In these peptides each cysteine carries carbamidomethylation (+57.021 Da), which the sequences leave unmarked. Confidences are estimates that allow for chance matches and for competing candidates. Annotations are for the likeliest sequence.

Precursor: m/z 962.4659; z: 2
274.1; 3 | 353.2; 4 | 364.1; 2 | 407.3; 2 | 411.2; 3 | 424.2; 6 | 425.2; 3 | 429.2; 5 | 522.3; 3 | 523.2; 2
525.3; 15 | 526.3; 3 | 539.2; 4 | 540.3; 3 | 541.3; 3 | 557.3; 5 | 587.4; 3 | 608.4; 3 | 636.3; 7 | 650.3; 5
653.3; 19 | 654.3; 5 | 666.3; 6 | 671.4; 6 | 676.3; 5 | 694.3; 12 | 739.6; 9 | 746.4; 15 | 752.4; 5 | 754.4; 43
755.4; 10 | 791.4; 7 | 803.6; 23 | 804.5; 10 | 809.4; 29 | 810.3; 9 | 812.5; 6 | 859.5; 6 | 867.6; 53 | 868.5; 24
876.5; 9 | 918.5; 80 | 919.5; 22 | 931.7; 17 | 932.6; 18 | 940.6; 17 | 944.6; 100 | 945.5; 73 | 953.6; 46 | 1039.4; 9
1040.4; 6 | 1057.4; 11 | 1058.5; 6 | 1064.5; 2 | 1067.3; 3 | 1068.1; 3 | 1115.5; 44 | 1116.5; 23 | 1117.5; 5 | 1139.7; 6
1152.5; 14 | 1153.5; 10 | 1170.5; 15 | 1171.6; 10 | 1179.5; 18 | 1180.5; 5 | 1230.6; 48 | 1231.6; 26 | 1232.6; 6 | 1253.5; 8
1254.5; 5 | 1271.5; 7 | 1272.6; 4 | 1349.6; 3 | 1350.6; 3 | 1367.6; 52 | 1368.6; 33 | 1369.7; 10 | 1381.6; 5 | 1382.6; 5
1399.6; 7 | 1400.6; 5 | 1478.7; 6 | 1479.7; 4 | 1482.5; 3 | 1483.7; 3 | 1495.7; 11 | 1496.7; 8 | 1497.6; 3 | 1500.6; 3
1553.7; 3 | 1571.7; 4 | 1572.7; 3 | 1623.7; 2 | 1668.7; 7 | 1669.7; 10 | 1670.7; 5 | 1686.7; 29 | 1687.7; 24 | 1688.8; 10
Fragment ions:
353.2  y3 +DGR[Label:13C(6)]
424.2  y4 +A
525.3  y5 +T
653.3  y6 +Q
754.4  y7 +T
867.6  y8 +L
1115.5  y10 +FT
1230.6  y11 +D
1367.6  y12 +H
1495.7  y13 +Q
1623.7  y14 +Q
812.5  y14(2+)
876.5  y15(2+) +Q
429.2  b4
557.3  b5 +Q
694.3  b6 +H
809.4  b7 +D
1057.4  b9 +FT
1170.5  b10 +L
1271.5  b11 +T
1399.6  b12 +Q
1500.6  b13 +T
1571.7  b14 +A
1686.7  b15 +D
407.3  y4-NH3
1349.6  y12-H2O
1478.7  y13-NH3
739.6  y13-H2O(2+)
411.2  b4-H2O
539.2  b5-H2O
676.3  b6-H2O
791.4  b7-H2O
1039.4  b9-H2O
1152.5  b10-H2O
1253.5  b11-H2O
1381.6  b12-H2O
1382.6  b12-NH3
1553.7  b14-H2O
1668.7  b15-H2O
1669.7  b15-NH3
666.3  a6
953.6  p-H2O(2+)
526.3  y5 13C
654.3  y6 13C
755.4  y7 13C
810.3  b7 13C
868.5  y8 13C
1058.5  b9 13C
1116.5  y10 13C
1171.6  b10 13C
1231.6  y11 13C
1272.6  b11 13C
1368.6  y12 13C
1400.6  b12 13C
1479.7  y13-NH3 13C
1496.7  y13 13C
1572.7  b14 13C
1670.7  b15-NH3 13C
1687.7  b15 13C
Plausible peptides: {"ATQQQHDFTLTQTADGR[Label:13C(6)]": "almost certain"}
Elemental formula: C73[13C]6H124N26O30
Bond coverage: 13 of 16
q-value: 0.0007
Protein: DNA-dependent protein kinase catalytic subunit (PRKDC, P78527)
Neutral mass: 1922.917 Da
Stretches of unproven order: A1-T2, F8-T9, G16-R17

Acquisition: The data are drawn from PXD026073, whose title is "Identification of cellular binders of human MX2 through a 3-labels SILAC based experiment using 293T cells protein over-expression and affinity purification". The sample under study is from Homo sapiens. Sample details: strain: 293T; material: cell lysate; extract: streptavidin affinity purification. The protease used was trypsin. Spectrometer: LTQ Orbitrap Velos. Expect fragment mass errors of up to 0.5 m/z.